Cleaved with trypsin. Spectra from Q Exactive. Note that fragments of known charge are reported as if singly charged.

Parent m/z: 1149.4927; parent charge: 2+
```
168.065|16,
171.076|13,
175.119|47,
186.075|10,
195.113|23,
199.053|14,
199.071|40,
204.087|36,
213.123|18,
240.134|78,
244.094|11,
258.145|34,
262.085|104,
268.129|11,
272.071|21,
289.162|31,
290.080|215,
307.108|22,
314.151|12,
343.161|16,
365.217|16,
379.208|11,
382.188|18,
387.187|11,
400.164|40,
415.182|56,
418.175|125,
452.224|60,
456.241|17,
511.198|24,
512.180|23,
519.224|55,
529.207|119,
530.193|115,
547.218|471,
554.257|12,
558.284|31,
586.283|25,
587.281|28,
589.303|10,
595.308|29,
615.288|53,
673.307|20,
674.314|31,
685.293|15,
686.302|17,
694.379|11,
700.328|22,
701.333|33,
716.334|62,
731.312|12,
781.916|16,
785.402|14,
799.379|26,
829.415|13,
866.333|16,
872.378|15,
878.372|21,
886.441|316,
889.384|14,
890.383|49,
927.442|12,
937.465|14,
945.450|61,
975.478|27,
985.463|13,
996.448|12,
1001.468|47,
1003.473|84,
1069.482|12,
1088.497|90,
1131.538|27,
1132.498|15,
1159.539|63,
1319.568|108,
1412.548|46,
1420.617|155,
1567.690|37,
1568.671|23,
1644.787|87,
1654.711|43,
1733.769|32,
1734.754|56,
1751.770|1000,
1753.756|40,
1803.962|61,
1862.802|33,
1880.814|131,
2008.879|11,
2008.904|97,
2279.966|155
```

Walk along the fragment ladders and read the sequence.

Given a precursor m/z of 1149.4927 and a charge of 2+, the neutral mass equals 2296.971 Da.

y series from the C-terminal end, starting value H2O + H+ (19.018):
y1 175.119: +156.101 = R
y2 289.162: +114.043 = N
y3 452.224: +163.062 = Y
y4 615.288: +163.064 = Y
y5 716.334: +101.046 = T
y6 829.415: +113.081 = L/I
y7 886.441: +57.026 = G
y8 1001.468: +115.027 = D
y9 1088.497: +87.029 = S
y10 1159.539: +71.042 = A
y11 1319.568: +160.029 = C(+57.02)
y12 1420.617: +101.049 = T
y13 1567.690: +147.073 = F
y14 1654.711: +87.021 = S
y15 1751.770: +97.059 = P
y16 1880.814: +129.044 = E
y17 2008.904: +128.090 = K
Interval from the last y ion to the full peptide (MH+): 289.07 = possibly C(+57.02) + E

In the b series, reading runs from the N-terminus and begins at a proton (1.007):
b2 290.080: +289.073 = possibly C(+57.02) + E
b3 418.175: +128.095 = K
b4 547.218: +129.043 = E
b? 878.372: +331.154 = an open gap
b? 1412.548: +534.176 = an open gap

The steps fix <gap 289.073>KEPSFTC(cam)ASDGLTYYNR, where a mass stands for residues that they leave open. L = Leu or Ile.

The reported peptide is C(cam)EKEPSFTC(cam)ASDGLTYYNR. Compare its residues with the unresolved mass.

289.073 = C(cam)E (calculated 289.073)
Peptide mass: 2296.973 Da (calculated).

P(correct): 0.99
Interpreted peaks:
175.119  y1
240.134  internal EK-H2O
258.145  internal EK
262.085  a2
272.071  b2-H2O
289.162  y2
290.080  b2
387.187  internal EKE
400.164  b3-H2O
418.175  b3
452.224  y3
519.224  a4
529.207  b4-H2O
530.193  b4-NH3
547.218  b4
615.288  y4
716.334  y5
829.415  y6
878.372  b7
886.441  y7
996.448  y17-NH3++
1001.468  y8
1069.482  y18++
1088.497  y9
1159.539  y10
1319.568  y11
1412.548  b12
1420.617  y12
1567.690  y13
1654.711  y14
1733.769  y15-H2O
1734.754  y15-NH3
1751.770  y15
1862.802  y16-H2O
1880.814  y16
2008.904  y17